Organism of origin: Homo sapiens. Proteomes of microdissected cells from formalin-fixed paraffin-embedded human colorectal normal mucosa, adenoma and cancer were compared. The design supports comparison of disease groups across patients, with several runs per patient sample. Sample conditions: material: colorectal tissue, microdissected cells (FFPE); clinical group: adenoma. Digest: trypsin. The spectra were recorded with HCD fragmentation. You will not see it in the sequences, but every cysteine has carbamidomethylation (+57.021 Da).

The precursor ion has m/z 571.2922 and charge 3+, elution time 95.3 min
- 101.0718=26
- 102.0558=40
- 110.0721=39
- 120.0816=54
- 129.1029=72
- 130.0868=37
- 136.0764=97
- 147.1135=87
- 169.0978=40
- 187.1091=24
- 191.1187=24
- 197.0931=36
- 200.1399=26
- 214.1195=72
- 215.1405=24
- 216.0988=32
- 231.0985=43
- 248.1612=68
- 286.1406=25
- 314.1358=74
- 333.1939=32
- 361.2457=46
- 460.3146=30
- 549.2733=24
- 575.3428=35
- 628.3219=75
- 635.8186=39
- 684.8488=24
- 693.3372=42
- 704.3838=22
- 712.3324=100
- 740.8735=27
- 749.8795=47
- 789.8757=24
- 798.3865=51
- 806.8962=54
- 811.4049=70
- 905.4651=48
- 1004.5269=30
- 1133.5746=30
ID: VNLN(+0.98)HEVSNEDVLTK
Posterior probability: 99%
Lower-ranked matches: n/a
Molecular formula: C72H118N20O28
Intensity explained: 58%
Backbone bonds with an ion: 13 of 14
From protein: FAST kinase domain-containing protein 2, mitochondrial (FASTKD2, Q9NYY8)
Protein positions: 133-147
Taxon: Homo sapiens
Observed mass: 1710.855 Da
Order taken from the database: S8-N9
Annotation: 147.1135 -> y1, 248.1612 -> y2, 361.2457 -> y3, 460.3146 -> y4, 575.3428 -> y5, 704.3838 -> y6, 905.4651 -> y8, 1004.5269 -> y9, 1133.5746 -> y10, 635.8186 -> y11^2, 693.3372 -> y12^2, 749.8795 -> y13^2, 806.8962 -> y14^2, 214.1195 -> b2, 129.1029 -> y1-H2O, 130.0868 -> y1-NH3, 740.8735 -> y13-H2O^2, 798.3865 -> y14-NH3^2, 197.0931 -> b2-NH3, 169.0978 -> int VS-H2O, 187.1091 -> int VS, 215.1405 -> int LT, 102.0558 -> imm(E), 110.0721 -> imm(H)